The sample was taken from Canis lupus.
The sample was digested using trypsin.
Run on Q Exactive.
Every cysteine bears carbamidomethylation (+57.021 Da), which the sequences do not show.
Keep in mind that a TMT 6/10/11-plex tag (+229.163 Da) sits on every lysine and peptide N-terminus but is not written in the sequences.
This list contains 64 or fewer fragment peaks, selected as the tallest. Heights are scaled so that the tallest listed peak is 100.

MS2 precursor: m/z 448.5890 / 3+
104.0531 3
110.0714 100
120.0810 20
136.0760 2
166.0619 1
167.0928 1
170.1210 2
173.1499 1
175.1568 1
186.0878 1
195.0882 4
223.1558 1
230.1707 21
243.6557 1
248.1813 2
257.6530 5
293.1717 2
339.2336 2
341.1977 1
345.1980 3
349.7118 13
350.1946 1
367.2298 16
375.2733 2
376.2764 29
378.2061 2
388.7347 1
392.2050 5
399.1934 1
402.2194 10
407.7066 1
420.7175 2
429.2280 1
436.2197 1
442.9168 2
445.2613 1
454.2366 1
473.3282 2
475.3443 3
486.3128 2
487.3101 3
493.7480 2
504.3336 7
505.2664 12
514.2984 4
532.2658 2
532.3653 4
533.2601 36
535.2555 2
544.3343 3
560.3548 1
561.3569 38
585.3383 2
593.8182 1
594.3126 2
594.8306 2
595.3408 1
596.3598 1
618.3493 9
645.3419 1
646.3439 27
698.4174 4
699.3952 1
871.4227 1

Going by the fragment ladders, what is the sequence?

The precursor at m/z 448.5890, charge 3+, has a neutral mass of 1342.745 Da.

y ladder, read from the C-terminal end, beginning with water plus a proton (19.018):
y1 376.2764: +357.2586 = K(+229.16)
y2 504.3336: +128.0572 = Q
y3 561.3569: +57.0233 = G
y4 698.4174: +137.0605 = H
Spacing between the final y ion and MH+: 645.34 = a gap that this step does not resolve

The b ladder begins at 1.007 (a proton) and is read from the N-terminus:
b1 345.1980: +344.1907 = D with the terminal +229.16
b2 402.2194: +57.0214 = G
b3 533.2601: +131.0407 = M
b4 646.3439: +113.0838 = L/I

Spectrum assigned to DGMLHGQK (calc. 1342.743 Da). The steps do not tell L from I, so the letters chosen there are not shown by the ladders.

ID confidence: 99%
Annotated peaks:
  104.05 imm M
  110.07 imm H
  167.09 internal HG-CO
  186.09 internal GQ
  195.09 internal HG
  230.17 cleaved tag
  341.20 y_4-NH3++
  345.20 b_1+
  349.71 y_4++
  376.28 y_1+
  392.21 b_5++
  402.22 b_2+
  420.72 b_6++
  442.92 parent-NH3+++
  487.31 y_2-NH3+
  504.33 y_2+
  505.27 a_3+
  533.26 b_3+
  544.33 y_3-NH3+
  561.36 y_3+
  618.35 a_4+
  646.34 b_4+
  698.42 y_4+